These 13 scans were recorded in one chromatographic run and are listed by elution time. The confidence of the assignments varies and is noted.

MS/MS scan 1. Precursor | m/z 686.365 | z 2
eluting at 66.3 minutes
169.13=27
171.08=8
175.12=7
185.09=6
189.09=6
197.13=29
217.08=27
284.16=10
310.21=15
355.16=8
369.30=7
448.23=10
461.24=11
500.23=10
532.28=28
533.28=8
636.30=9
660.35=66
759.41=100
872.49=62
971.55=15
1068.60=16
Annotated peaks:
m/z 759.41: y8
m/z 660.35: y7
m/z 872.49: y9
m/z 197.13: int PV
m/z 532.28: y6
m/z 169.13: int PV-CO
m/z 217.08: b2
m/z 1068.60: y11
m/z 310.21: int PVI
m/z 971.55: y10
m/z 461.24: y5
m/z 284.16: int SPV
m/z 500.23: b5
m/z 175.12: y1
m/z 185.09: int SP
m/z 189.09: a2
Putative peptide: TDSPVIVQASAGAR, confident, 99%
Formula: C57H98N18O21
Cleavages seen: 9 of 13
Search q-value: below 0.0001
Measured neutral mass: 1370.715 Da

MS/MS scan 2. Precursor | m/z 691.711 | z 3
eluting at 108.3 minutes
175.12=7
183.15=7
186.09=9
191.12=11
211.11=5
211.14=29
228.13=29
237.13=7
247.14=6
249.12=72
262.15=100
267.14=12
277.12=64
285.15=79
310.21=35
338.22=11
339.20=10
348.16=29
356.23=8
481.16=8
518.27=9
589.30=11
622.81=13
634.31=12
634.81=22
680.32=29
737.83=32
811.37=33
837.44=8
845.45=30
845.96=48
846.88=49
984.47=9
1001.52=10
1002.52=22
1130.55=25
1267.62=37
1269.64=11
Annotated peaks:
m/z 285.15: b3
m/z 845.96: y16²⁺ 13C
m/z 310.21: int VPL
m/z 845.45: y16²⁺
m/z 228.13: b2
m/z 1130.55: y11
m/z 634.31: y12²⁺
m/z 267.14: b3-H2O
m/z 589.30: y6
m/z 1001.52: y10
m/z 518.27: y5
m/z 175.12: y1
m/z 211.11: b2-NH3
Putative peptide: LNGVPLVIHEQNAVAGTANR, fairly confident, 90%
Formula: C89H149N29O28
Cleavages seen: 9 of 19
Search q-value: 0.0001
Measured neutral mass: 2072.111 Da

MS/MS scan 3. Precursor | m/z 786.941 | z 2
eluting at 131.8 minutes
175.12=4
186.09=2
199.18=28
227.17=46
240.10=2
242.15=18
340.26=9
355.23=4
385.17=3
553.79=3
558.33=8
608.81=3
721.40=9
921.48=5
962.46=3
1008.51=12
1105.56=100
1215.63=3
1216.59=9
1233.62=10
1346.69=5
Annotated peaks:
m/z 1105.56: y10
m/z 227.17: b2
m/z 199.18: a2
m/z 242.15: int LQ
m/z 1008.51: y9
m/z 1233.62: y11
m/z 340.26: b3
m/z 1216.59: y11-NH3
m/z 721.40: y6
m/z 921.48: y8
m/z 1346.69: y12
m/z 175.12: y1
m/z 355.23: int ILQ
m/z 1215.63: y11-H2O
m/z 608.81: y11-NH3²⁺
m/z 385.17: int PSAE
Putative peptide: LILQPSAEVNLYGR, confident, 99%
Formula: C71H117N19O21
Cleavages seen: 7 of 13
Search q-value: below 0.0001
Measured neutral mass: 1571.867 Da

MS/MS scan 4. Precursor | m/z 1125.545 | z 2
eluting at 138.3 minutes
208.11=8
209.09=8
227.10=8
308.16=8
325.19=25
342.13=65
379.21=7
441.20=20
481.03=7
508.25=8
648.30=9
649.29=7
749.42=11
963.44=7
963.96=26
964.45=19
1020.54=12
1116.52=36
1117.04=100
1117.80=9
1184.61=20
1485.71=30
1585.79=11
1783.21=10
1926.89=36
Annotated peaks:
m/z 1117.04: p-NH3²⁺
m/z 342.13: int PED
m/z 1116.52: p-H2O²⁺
m/z 1485.71: y13
m/z 325.19: b3
m/z 441.20: int VPED
m/z 1020.54: y9
m/z 749.42: y6
m/z 648.30: b6-H2O
m/z 308.16: b3-NH3
m/z 508.25: y4
m/z 208.11: b2-H2O
m/z 209.09: b2-NH3
m/z 227.10: int PE
m/z 963.44: y17²⁺
m/z 379.21: y3
Putative peptide: QPVPEDVC[+57.0215]AAYGVDKLEFGR, fairly confident, 90%
Formula: C99H152N26O32S
Cleavages seen: 6 of 19
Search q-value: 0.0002
Measured neutral mass: 2249.075 Da

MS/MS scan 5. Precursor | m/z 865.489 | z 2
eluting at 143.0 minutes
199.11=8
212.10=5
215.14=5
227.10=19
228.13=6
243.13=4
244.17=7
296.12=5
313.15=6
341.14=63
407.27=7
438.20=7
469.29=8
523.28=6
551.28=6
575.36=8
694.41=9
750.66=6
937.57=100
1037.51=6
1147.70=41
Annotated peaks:
m/z 937.57: y9
m/z 341.14: int PEN
m/z 1147.70: y11
m/z 227.10: int PE
m/z 199.11: int TP
m/z 469.29: y9²⁺
m/z 407.27: int LPPV
m/z 244.17: y2
m/z 438.20: int PENP
m/z 551.28: int PENPL
m/z 212.10: int NP
m/z 215.14: a2
m/z 243.13: b2
Putative peptide: ELPENPLPPVISVTPK, fairly confident, 90%
Formula: C80H132N18O24
Cleavages seen: 4 of 15
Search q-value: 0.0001
Measured neutral mass: 1728.963 Da

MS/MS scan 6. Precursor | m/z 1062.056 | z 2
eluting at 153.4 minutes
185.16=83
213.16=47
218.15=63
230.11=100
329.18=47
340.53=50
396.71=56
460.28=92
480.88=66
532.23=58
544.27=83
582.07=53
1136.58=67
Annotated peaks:
m/z 230.11: int TQ
m/z 460.28: y4
m/z 185.16: a2
m/z 1136.58: y10
m/z 218.15: y2
m/z 329.18: y3-H2O
m/z 213.16: b2
Putative peptide: VLTQVDM[+15.9949]ALINTNYALEAK, tentative, 60%
Measured neutral mass: 2122.097 Da

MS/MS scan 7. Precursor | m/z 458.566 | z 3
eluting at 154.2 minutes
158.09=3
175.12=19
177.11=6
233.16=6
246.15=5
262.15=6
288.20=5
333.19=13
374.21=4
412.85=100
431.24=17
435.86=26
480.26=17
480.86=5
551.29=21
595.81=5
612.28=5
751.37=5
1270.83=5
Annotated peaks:
m/z 551.29: y5
m/z 175.12: y1
m/z 480.26: y4
m/z 333.19: y3
m/z 233.16: a2
m/z 262.15: y2
m/z 751.37: y7
m/z 158.09: y1-NH3
Putative peptide: FIASGFAEAFASR, confident, 99%
Formula: C64H92N16O18
Cleavages seen: 6 of 12
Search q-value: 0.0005
Measured neutral mass: 1372.676 Da

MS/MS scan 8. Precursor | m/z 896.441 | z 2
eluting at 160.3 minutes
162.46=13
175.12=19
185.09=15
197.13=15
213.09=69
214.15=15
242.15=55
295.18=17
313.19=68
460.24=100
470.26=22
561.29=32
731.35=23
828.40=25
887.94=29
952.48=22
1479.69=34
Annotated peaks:
m/z 460.24: y4
m/z 213.09: int PD
m/z 313.19: b3
m/z 242.15: b2
m/z 1479.69: y13
m/z 561.29: y5
m/z 887.94: p-NH3²⁺
m/z 731.35: y13-H2O²⁺
m/z 952.48: y8
m/z 295.18: b3-H2O
m/z 214.15: a2
m/z 185.09: int PS
Putative peptide: QLAPDVESMFLTPSEK, fairly confident, 90%
Formula: C79H126N18O27S
Cleavages seen: 5 of 15
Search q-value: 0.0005
Measured neutral mass: 1790.867 Da

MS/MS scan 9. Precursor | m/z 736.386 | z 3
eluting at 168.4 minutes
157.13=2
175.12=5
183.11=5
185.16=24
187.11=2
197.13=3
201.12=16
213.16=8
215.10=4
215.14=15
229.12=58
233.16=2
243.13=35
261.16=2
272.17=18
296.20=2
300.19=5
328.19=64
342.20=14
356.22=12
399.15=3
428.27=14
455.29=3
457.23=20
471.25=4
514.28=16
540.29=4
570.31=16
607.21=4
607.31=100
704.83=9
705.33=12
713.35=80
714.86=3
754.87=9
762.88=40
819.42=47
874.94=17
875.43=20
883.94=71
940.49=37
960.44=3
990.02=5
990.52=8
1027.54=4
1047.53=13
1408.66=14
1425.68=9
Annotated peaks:
m/z 607.31: y10²⁺
m/z 713.35: y12²⁺
m/z 883.94: y15²⁺
m/z 328.19: b3
m/z 229.12: b2
m/z 819.42: y14²⁺
m/z 762.88: y13²⁺
m/z 940.49: y16²⁺
m/z 243.13: int IE
m/z 185.16: int VI-CO
m/z 457.23: int DVIE
m/z 875.43: y15-NH3²⁺
m/z 272.17: y2
m/z 874.94: y15-H2O²⁺
m/z 514.28: y8²⁺
m/z 201.12: a2
m/z 570.31: b5
m/z 215.14: int IE-CO
m/z 342.20: int VIE
m/z 428.27: y3
m/z 1408.66: y12-NH3
m/z 1047.53: y18²⁺
m/z 356.22: int IEI
m/z 705.33: y12-NH3²⁺ 13C
m/z 704.83: y12-NH3²⁺
m/z 1425.68: y12
m/z 213.16: int VI
m/z 990.52: y17²⁺ 13C
m/z 175.12: y1
m/z 300.19: a3
m/z 990.02: y17²⁺
m/z 540.29: y4-NH3
m/z 1027.54: y8
m/z 215.10: int DV
m/z 399.15: int PDGE
m/z 455.29: int VIEI
m/z 197.13: int VP
m/z 187.11: int DV-CO
Putative peptide: IDVIEIVPDGEGNWLERPR, confident, 99%
Formula: C98H155N27O31
Cleavages seen: 12 of 18
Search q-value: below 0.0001
Measured neutral mass: 2206.136 Da

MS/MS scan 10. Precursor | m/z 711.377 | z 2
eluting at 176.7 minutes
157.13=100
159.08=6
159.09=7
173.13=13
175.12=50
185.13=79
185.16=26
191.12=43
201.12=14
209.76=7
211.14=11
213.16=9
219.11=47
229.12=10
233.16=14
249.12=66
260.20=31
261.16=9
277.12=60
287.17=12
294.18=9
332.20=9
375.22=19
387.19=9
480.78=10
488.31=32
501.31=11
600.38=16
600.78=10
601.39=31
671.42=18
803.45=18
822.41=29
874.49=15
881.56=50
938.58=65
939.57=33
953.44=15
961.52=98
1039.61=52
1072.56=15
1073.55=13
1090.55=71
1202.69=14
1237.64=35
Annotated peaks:
m/z 157.13: a2
m/z 961.52: y9
m/z 185.13: b2
m/z 1090.55: y10
m/z 249.12: int FE-CO
m/z 277.12: int FE
m/z 1237.64: y11
m/z 488.31: y4
m/z 601.39: y5
m/z 260.20: y2
m/z 375.22: y3
m/z 803.45: y7
m/z 874.49: y8
m/z 1072.56: y10-H2O
m/z 233.16: int LF-CO
m/z 201.12: int DL-CO
m/z 1073.55: y10-NH3
m/z 229.12: int DL
m/z 332.20: b3
m/z 387.19: int ASDL
m/z 261.16: int LF
m/z 159.08: int SA
Putative peptide: ALFESASDLLDLK, confident, 99%
Formula: C64H104N14O22
Cleavages seen: 9 of 12
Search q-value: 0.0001
Measured neutral mass: 1420.739 Da
Likely interfering peptide: AFYTGPLAVLVNR (2+, m/z 710.90): y1 175.12, b2 219.11, y5 600.38, y6 671.42, y8 881.56, y9 938.58, y11 1202.69

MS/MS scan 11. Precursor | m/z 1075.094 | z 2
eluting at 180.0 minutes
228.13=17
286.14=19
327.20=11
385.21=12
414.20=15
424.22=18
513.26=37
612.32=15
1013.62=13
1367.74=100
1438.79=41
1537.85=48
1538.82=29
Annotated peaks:
m/z 1367.74: y13
m/z 1537.85: y15
m/z 1438.79: y14
m/z 513.26: b6
m/z 286.14: int AVD
m/z 424.22: b5-H2O
m/z 228.13: b3
m/z 612.32: b7
m/z 1013.62: y10
m/z 385.21: int VDAV
m/z 327.20: b4
Putative peptide: VGAVDAVVAPEQLQAAALDLAK, fairly confident, 90%
Formula: C95H161N25O31
Cleavages seen: 7 of 21
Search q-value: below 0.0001
Measured neutral mass: 2148.173 Da

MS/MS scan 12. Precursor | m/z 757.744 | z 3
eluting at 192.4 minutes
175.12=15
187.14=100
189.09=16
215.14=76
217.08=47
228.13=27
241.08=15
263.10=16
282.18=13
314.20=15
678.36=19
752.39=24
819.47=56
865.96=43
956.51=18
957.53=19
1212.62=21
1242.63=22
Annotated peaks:
m/z 187.14: a2
m/z 215.14: b2
m/z 819.47: y7
m/z 228.13: int VQ
m/z 1242.63: y11
m/z 678.36: y12²⁺
m/z 263.10: int FD
m/z 175.12: y1
m/z 314.20: b3
Putative peptide: TLVQVFDLLGNDHPLVTAYR, fairly confident, 90%
Formula: C104H163N27O30
Cleavages seen: 6 of 19
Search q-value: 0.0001
Measured neutral mass: 2270.210 Da

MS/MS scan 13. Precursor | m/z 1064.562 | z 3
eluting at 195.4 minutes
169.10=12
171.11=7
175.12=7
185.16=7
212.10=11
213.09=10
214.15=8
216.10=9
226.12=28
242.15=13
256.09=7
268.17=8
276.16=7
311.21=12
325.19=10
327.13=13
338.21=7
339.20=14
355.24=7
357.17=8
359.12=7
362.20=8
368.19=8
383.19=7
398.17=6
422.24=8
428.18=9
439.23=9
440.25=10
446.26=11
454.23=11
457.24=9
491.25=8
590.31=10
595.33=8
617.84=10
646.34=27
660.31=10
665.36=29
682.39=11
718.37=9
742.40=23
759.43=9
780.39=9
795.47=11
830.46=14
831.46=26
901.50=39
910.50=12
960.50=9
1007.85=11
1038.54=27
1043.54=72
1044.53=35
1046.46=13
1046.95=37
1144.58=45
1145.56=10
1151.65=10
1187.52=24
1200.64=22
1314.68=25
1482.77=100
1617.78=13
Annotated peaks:
m/z 1482.77: y14
m/z 1043.54: y9
m/z 1144.58: y10
m/z 665.36: b6-NH3
m/z 226.12: int PAG
m/z 1038.54: b9
m/z 831.46: y7
m/z 1314.68: y12
m/z 339.20: int LPAG
m/z 242.15: b2
m/z 910.50: b8
m/z 169.10: int PA
m/z 682.39: b6
m/z 795.47: b7
m/z 454.23: int PDIQ
m/z 1151.65: b10
m/z 213.09: int PD
m/z 590.31: y5
m/z 216.10: int NT
m/z 718.37: y6
m/z 491.25: y4
m/z 362.20: y3
m/z 357.17: int LDQ
m/z 214.15: a2
m/z 338.21: b3-NH3
m/z 171.11: int GL
m/z 355.24: b3
Putative peptide: QLIQQALDQLTADGTLPAGLTPDIQVENTK, confident, 99%
Formula: C138H231N37O49
Cleavages seen: 16 of 29
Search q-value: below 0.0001
Measured neutral mass: 3190.664 Da

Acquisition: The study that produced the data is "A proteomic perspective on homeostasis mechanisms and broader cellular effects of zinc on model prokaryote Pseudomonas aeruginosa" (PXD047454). This one is from Pseudomonas aeruginosa PAO1. Recorded for this sample: material: cells; medium: M9 minimal medium; time: 16 h (mid-log phase). Digestion was done with trypsin. Run on Q Exactive.